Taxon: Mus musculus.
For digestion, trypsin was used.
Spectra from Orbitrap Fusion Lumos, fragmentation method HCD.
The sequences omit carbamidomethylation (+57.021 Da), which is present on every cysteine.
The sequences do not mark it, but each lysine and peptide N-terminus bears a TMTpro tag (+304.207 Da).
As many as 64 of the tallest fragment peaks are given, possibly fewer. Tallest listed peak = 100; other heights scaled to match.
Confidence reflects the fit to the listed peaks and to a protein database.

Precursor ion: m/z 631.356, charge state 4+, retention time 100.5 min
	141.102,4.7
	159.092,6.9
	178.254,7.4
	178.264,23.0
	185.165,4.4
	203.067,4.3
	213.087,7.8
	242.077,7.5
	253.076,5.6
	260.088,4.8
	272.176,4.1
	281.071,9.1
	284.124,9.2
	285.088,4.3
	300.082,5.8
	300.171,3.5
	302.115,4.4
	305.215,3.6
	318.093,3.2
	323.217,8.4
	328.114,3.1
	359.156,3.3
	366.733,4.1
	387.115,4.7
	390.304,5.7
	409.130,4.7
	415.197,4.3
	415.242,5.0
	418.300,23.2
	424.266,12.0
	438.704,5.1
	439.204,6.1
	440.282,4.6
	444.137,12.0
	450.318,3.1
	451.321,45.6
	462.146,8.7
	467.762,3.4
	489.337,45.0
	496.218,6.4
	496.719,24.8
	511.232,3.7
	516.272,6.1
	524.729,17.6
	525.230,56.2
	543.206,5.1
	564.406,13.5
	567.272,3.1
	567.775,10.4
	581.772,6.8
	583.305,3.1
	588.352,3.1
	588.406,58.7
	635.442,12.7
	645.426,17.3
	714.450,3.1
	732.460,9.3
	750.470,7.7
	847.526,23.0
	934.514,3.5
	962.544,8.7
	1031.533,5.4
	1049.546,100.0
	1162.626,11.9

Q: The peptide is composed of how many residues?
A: Peptide length = 18 residues.

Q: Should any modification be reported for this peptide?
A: No.

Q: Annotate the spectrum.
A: immonium W at 159.092; int. SD at 203.067; int. DP at 213.087; int. GSD-H2O at 242.077; int. GSD at 260.088; int. IW-CO at 272.176; int. PDA at 284.124; int. DSD-H2O at 300.082; int. IW at 300.171; int. WD at 302.115; cleaved tag at 305.215; int. DSD at 318.093; int. DPD at 328.114; int. VGSD at 359.156; y4-H2O^2 at 366.733; a1 at 390.304; int. IWD at 415.197; b1 at 418.300; y5^2 at 424.266; y1 at 451.321; b2 at 489.337; y2 at 564.406; b3 at 588.406; y3 at 635.442; b4 at 645.426; b5-H2O at 714.450; b5 at 732.460; y4 at 750.470; y5 at 847.526; b7 at 934.514; y6 at 962.544; b8-H2O at 1031.533; b8 at 1049.546; b9 at 1162.626

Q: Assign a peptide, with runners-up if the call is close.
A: IAVGSDSDLVIWDPDALK, probability 99%

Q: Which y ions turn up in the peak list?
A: y1, y2, y3, y4, y5 and y6.

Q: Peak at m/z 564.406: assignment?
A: The peak at m/z 564.406 is assigned to y2, which represents the last 2 residues (LK), charge 1+.

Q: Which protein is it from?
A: Dihydropyrimidinase-related protein 3 (Dpysl3, Q62188), residues 401 to 418.